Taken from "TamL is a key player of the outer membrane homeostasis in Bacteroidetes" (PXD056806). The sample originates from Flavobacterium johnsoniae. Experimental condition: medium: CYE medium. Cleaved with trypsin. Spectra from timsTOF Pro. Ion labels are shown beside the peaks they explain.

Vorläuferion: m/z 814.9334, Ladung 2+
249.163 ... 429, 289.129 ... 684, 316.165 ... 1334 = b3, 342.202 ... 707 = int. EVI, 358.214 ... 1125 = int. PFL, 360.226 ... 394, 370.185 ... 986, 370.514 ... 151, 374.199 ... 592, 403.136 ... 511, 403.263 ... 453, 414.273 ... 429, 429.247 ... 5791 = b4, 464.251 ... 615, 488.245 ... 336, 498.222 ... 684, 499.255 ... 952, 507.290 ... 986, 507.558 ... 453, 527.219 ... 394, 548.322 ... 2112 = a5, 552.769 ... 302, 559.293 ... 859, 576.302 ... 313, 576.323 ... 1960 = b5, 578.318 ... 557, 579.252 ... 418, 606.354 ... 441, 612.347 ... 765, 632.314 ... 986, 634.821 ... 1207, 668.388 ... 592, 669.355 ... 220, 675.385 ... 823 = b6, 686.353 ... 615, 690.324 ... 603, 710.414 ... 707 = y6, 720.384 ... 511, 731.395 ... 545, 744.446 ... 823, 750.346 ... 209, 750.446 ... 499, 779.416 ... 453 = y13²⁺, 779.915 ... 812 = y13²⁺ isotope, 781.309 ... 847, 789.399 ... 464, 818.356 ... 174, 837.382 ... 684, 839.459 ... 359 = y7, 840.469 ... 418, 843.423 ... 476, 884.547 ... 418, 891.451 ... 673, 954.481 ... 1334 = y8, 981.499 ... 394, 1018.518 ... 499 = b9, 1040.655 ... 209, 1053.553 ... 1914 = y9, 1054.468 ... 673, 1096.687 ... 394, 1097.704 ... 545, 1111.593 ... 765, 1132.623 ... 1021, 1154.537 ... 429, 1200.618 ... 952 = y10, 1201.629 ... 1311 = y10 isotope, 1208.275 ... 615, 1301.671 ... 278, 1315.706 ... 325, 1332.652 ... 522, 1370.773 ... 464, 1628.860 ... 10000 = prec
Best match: APFLFVDEVISYTK
Estimated probability: 90%
Other possibilities: APFLFVDEVLSYTK (prob. 10%)
Mass alone cannot separate the I and L versions.
Formula: C79H117N15O22
Calculated monoisotopic mass: 1627.8498 Da
Precursor mass error: +1.5 ppm
Intensity explained: 52%
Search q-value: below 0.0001
Precursor neutral mass: 1627.852 Da
Order taken from the database: P2-F3, I10-K14